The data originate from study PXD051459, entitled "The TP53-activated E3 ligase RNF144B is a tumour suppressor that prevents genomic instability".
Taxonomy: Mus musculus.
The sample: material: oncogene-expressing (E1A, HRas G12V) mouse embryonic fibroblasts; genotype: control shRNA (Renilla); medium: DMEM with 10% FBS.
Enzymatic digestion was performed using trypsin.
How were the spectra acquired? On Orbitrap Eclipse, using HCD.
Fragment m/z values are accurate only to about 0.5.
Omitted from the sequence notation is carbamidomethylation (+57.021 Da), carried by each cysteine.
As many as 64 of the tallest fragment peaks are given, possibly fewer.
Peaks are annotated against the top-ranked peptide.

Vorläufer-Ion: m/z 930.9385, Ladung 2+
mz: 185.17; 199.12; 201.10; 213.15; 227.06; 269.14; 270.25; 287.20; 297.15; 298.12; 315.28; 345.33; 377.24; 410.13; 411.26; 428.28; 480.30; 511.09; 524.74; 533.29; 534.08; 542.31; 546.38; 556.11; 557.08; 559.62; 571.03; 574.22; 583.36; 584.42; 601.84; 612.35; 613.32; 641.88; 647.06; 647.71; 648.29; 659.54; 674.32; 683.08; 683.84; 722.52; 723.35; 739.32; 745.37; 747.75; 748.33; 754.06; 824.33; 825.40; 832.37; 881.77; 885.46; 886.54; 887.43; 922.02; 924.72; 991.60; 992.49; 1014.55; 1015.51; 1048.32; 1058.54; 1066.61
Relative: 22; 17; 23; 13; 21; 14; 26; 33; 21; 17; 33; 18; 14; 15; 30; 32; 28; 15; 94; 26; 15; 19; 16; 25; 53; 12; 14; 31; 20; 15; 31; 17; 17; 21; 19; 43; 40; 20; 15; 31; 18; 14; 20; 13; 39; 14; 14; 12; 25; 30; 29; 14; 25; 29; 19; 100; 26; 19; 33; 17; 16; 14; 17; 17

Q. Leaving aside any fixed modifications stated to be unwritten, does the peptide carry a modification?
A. Modifications to report: none.

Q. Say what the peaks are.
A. 377.24 y3, 648.29 y6, 745.37 y7, 832.37 y8, 992.49 y9, 601.84 y11(2+), 315.28 b2, 428.28 b3, 297.15 b2-H2O, 411.26 b3-NH3, 739.32 b6-NH3, 287.20 a2, 922.02 precursor-H2O(2+)

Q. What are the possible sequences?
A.
1. QWLCAPLCSPSAISDR [high, 99%]